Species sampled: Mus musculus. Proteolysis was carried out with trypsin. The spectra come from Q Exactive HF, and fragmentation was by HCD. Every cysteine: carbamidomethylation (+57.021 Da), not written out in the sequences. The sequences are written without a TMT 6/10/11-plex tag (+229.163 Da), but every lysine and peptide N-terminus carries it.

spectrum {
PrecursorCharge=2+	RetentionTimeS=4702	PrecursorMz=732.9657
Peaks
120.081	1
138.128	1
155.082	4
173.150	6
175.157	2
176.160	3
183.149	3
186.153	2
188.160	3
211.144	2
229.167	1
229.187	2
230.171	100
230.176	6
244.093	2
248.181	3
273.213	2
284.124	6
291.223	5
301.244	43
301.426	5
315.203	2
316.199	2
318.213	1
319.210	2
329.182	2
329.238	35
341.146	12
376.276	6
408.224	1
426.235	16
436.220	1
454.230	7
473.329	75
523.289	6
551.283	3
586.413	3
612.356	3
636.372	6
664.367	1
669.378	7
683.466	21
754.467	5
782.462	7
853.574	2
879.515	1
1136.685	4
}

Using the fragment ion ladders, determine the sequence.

Neutral mass 1463.917 Da (precursor m/z 732.9657, 2+).

y-ion ladder, read starting at the C-terminus, from H2O plus a proton (19.018):
y1 376.276: +357.258 = K(+229.16)
y2 473.329: +97.053 = P
y3 586.413: +113.084 = L/I
y4 683.466: +97.053 = P
y6 853.574: +170.108 = a gap that may be A + V, or G + L/I (this step gives no order)
y 1136.685: +283.111 = a gap (residues unknown)
The gap from the last y ion to the whole peptide (MH+) is 328.24, which corresponds to V with the terminal +229.16

b ladder (N-terminus first), start = proton (1.007):
b1 329.238: +328.231 = V with the terminal +229.16
b 612.356: +283.118 = a gap that may be P + W (this step gives no order)
b 669.378: +57.022 = G
b 782.462: +113.084 = L/I
b 879.515: +97.053 = P
Subtracting water and the last b ion from MH+: 567.40 = a gap (residues unknown)

The steps fix V[gap 283.118]GLPLPK, where a mass stands for residues that they leave open. Leu and Ile weigh the same, so both are written L.

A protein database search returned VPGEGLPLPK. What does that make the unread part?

PGE accounts for the 283.118 gap (calc. 283.117).
The whole peptide comes to 1463.912 Da, against 1463.917 measured.

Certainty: 0.99
Peak assignments: y1 at 376.276; y2 at 473.329; y3 at 586.413; y4 at 683.466; y6 at 853.574; y9 at 1136.685; b1 at 329.238; b4 at 612.356; b5 at 669.378; b6 at 782.462; b7 at 879.515; a1 at 301.244; a6 at 754.467; int. PG at 155.082; int. LP-CO at 183.149; int. LP at 211.144; int. GEG at 244.093; int. PGE at 284.124; int. PGEG at 341.146; int. PGEGL at 454.230; int. PGEGLP at 551.283; cleaved tag at 230.171